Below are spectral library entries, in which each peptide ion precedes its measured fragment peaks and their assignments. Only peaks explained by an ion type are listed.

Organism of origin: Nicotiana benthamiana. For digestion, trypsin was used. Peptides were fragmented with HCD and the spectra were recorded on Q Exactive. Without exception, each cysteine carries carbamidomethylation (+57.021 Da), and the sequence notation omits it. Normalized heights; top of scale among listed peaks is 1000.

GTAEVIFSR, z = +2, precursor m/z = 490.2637
- 155.081 [96] [int TA-H2O]
- 158.093 [53] [y1-NH3]
- 159.076 [148] [b2]
- 173.092 [141] [int TA]
- 175.119 [235] [y1]
- 185.164 [37] [int VI-CO]
- 201.087 [282] [int AE]
- 212.103 [352] [b3-H2O]
- 213.160 [48] [int VI]
- 229.118 [33] [int EV]
- 230.113 [73] [b3]
- 233.164 [164] [int IF-CO]
- 245.124 [71] [y2-NH3]
- 261.159 [38] [int IF]
- 262.151 [141] [y2]
- 300.154 [102] [int AEV]
- 331.160 [47] [a4]
- 341.145 [83] [b4-H2O]
- 359.155 [116] [b4]
- 392.192 [99] [y3-NH3]
- 409.219 [548] [y3]
- 440.216 [60] [b5-H2O]
- 505.278 [38] [y4-NH3]
- 522.303 [1000] [y4]
- 621.371 [980] [y5]
- 732.404 [98] [y6-H2O]
- 750.413 [639] [y6]
- 821.450 [639] [y7]
Posterior probability: 99%